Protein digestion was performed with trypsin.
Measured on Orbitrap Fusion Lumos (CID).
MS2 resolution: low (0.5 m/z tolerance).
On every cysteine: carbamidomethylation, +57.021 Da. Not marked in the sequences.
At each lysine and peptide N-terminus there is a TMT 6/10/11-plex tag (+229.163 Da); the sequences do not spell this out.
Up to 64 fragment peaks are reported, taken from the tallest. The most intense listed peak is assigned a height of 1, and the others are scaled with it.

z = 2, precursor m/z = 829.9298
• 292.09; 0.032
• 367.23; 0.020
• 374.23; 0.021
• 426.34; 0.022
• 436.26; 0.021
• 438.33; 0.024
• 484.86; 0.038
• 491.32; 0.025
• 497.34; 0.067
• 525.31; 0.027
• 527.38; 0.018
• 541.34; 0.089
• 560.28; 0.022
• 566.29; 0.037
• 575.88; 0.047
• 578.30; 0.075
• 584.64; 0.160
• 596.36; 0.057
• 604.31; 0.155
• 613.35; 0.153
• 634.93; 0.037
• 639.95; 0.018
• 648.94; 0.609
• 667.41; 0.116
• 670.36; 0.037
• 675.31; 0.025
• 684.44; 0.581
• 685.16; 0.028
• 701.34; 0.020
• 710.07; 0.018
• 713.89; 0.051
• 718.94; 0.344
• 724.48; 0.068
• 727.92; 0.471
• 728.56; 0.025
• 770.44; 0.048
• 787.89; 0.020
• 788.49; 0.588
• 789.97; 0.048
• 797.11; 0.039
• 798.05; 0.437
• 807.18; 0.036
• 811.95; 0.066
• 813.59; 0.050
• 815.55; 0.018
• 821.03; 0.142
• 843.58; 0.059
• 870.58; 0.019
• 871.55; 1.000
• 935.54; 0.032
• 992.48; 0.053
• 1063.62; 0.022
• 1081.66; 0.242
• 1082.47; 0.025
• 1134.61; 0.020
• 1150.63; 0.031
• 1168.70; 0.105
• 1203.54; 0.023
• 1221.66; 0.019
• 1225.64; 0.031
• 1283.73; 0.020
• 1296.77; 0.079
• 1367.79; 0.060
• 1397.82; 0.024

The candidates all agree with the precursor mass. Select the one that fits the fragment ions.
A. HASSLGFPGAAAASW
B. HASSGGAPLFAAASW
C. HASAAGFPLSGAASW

C, HASAAGFPLSGAASW.

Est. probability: 99%
Annotated peaks: 292.09 is y_2; 491.32 is y_5; 788.49 is y_8; 935.54 is y_9; 992.48 is y_10; 1134.61 is y_12; 1221.66 is y_13; 367.23 is b_1; 438.33 is b_2; 525.31 is b_3; 596.36 is b_4; 667.41 is b_5; 724.48 is b_6; 871.55 is b_7; 1081.66 is b_9; 541.34 is b_9 2+; 1168.70 is b_10; 1225.64 is b_11; 613.35 is b_11 2+; 1296.77 is b_12; 648.94 is b_12 2+; 1367.79 is b_13; 684.44 is b_13 2+; 727.92 is b_14 2+; 560.28 is y_6-H2O; 770.44 is y_8-H2O; 1203.54 is y_13-H2O; 1150.63 is b_10-H2O; 604.31 is b_11-H2O 2+; 718.94 is b_14-H2O 2+; 497.34 is a_3; 843.58 is a_7; 821.03 is precursor-H2O 2+; 1082.47 is b_9 M+1